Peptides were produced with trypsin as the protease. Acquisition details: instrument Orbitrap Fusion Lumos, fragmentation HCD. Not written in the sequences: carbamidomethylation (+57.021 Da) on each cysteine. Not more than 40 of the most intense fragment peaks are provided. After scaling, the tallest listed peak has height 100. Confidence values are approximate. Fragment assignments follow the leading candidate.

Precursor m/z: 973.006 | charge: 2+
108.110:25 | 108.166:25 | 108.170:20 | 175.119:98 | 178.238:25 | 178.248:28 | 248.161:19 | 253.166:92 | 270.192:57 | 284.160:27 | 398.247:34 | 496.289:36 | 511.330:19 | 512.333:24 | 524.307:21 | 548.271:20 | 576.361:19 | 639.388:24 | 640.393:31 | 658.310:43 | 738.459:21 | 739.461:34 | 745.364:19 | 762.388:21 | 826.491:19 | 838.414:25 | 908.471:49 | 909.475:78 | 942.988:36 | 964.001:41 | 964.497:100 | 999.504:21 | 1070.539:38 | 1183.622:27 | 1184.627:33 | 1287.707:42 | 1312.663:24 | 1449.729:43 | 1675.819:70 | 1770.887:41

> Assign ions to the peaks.
y1 (175.119), y6 (658.310), y9 (999.504), y10 (1070.539), y11 (1183.622), y12 (1312.663), y13 (1449.729), y15 (1675.819), y15^2+ (838.414), b2 (270.192), b4 (496.289), b6 (762.388), b11 (1287.707), b16 (1770.887), b2-NH3 (253.166), b6-NH3 (745.364), precursor-H2O^2+ (964.001), precursor-NH3^2+ (964.497), y11 isotope (1184.627)

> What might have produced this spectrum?
LRPEHEIAVIEMGASHR
Confidence in the match: 0.99